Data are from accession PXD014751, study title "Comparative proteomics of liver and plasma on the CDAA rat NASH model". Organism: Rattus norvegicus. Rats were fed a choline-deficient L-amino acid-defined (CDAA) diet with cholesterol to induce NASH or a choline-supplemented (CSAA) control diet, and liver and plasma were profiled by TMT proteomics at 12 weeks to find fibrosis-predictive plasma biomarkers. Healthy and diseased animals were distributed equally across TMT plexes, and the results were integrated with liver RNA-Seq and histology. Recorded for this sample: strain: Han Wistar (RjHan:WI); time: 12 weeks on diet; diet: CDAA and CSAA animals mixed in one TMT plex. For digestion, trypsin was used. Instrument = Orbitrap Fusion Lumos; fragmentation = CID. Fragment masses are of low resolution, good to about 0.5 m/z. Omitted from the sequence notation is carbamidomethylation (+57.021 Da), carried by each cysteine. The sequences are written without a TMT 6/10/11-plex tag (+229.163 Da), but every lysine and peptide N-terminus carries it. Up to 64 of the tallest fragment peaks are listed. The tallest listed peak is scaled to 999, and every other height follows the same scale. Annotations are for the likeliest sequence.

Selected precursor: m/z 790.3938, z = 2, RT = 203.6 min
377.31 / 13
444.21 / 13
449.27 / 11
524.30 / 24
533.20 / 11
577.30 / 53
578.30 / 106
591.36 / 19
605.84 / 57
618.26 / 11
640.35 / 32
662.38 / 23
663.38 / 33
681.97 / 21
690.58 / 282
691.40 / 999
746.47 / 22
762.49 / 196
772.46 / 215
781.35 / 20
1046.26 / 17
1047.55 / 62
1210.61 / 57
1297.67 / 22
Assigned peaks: y4 at 533.20, b7 at 1047.55, b8 +Y at 1210.61, b9 +S at 1297.67, precursor-H2O^2 at 781.35
Likeliest peptide: LQFSNDIYSTY, probability 90%
PTMs: only the fixed ones; Error: -2.4 ppm; Share of listed intensity explained: 7%; Bond coverage: 3 of 10; Measured neutral mass: 1578.773 Da; Termini: one end was not made by the enzyme; Residues whose order the peaks leave open: L1-I7, T10-Y11